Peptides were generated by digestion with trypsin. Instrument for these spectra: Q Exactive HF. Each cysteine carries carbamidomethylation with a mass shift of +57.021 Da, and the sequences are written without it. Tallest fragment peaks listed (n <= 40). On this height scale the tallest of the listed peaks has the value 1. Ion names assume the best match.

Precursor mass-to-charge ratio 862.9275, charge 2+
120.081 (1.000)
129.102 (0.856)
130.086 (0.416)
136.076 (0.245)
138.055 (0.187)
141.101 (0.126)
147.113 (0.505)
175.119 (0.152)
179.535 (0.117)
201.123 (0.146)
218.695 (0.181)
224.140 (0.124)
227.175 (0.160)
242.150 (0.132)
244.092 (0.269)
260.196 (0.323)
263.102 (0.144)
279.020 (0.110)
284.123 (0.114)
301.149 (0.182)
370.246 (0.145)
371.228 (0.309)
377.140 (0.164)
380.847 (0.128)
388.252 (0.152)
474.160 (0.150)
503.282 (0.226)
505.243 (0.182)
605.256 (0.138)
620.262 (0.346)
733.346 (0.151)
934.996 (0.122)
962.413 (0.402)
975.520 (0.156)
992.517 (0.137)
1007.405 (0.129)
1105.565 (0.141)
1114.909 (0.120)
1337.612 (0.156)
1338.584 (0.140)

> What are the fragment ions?
  147.113 y1+
  260.196 y2+
  388.252 y3+
  503.282 y4+
  992.517 y8+
  301.149 b3+
  505.243 b5+
  620.262 b6+
  733.346 b7+
  962.413 b9+
  1337.612 b12+
  129.102 y1-H2O+
  130.086 y1-NH3+
  370.246 y3-H2O+
  371.228 y3-NH3+
  284.123 b3-NH3+
  242.150 QL internal
  244.092 DQ internal
  263.102 FD internal
  120.081 imm F

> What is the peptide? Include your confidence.
KGDGFDLNDFLDQLK (prob. 99%)

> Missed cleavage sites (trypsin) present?
1, on the C-terminal side of K1.

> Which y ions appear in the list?
y1, y2, y3, y4 and y8.